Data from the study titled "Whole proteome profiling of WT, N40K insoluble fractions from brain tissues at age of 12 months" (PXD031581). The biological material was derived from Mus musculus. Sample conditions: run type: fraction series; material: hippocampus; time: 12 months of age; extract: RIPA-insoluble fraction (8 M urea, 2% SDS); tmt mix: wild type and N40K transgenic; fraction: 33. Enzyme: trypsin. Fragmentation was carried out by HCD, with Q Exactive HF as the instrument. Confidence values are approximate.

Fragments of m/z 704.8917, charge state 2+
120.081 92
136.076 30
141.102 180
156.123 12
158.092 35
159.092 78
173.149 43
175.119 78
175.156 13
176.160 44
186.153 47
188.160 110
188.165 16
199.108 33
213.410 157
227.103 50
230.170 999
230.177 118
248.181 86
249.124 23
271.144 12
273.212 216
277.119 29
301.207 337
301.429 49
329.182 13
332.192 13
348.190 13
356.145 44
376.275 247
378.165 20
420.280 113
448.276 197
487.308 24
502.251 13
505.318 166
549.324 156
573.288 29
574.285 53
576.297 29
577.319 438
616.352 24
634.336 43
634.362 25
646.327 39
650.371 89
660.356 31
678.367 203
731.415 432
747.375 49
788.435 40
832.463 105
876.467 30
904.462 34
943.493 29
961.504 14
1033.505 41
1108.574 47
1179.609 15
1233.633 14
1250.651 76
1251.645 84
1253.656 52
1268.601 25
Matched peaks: 120.081 [imm(F)], 199.108 [TP internal], 227.103 [PE internal], 230.170 [whole tag], 249.124 [FE-CO internal], 273.212 [a1], 277.119 [FE internal], 301.207 [b1], 356.145 [PEE internal], 376.275 [y1], 378.165 [FET internal], 420.280 [a2], 448.276 [b2], 487.308 [y2-H2O], 505.318 [y2], 549.324 [a3], 577.319 [b3], 616.352 [y3-H2O], 634.362 [y3], 650.371 [a4], 660.356 [b4-H2O], 678.367 [b4], 731.415 [y4], 832.463 [y5], 876.467 [a6], 904.462 [b6], 943.493 [y6-H2O], 961.504 [y6], 1033.505 [b7], 1108.574 [y7]
Match: [TMT6plex]-AFETPEEK[TMT6plex]
Confidence in the match: confident
Lower-ranked matches: n/a
Mods: a TMT 6/10/11-plex tag on the N-terminus and a TMT 6/10/11-plex tag on K8 | Formula: C58[13C]8H103N11[15N]2O20 | Calculated mass: 1407.7651 Da | Error: +2.6 ppm | Share of listed intensity explained: 72% | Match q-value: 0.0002